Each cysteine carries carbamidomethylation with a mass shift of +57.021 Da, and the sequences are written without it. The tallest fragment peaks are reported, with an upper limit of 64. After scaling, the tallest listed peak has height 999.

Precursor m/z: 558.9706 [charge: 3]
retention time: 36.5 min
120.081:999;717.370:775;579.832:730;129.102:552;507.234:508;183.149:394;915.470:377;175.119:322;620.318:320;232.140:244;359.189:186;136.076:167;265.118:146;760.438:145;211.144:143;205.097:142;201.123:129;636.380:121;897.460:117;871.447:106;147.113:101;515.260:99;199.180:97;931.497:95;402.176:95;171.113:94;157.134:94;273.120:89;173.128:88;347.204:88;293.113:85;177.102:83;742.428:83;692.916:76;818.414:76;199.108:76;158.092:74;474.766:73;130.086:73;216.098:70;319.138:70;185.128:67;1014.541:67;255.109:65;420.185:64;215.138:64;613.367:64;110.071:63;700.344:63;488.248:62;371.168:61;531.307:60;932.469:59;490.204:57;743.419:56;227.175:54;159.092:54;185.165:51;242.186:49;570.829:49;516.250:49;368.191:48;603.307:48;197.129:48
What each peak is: {"120.081": "Imm-F", "158.092": "y1-17", "171.113": "internal PT-28", "175.119": "y1", "177.102": "a2", "183.149": "internal PL-28", "197.129": "internal VP", "199.108": "internal PT", "205.097": "b2", "211.144": "internal PL", "215.138": "internal TI", "216.098": "internal NT", "242.186": "internal IK", "255.109": "internal GNT-18", "273.120": "internal GNT", "319.138": "b3", "347.204": "y3", "359.189": "y6^2+", "402.176": "b4-18", "420.185": "b4", "490.204": "y4-17", "507.234": "y4", "515.260": "b5-18", "516.250": "b5-17", "620.318": "y5", "700.344": "y6-17", "717.370": "y6", "742.428": "b7-18", "760.438": "b7", "818.414": "y7", "897.460": "y8-18", "915.470": "y8", "1014.541": "y9"}
Ranking:
* FGNTIKVPTPLCTAR (high, 99%)
Mods: only the fixed ones | Elemental formula: C74H123N21O21S | Calculated mass: 1673.8923 Da | Error: -1.4 ppm

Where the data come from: Sample conditions: run type: standard. How were the ions fragmented? By HCD. The peptides are synthetic standards.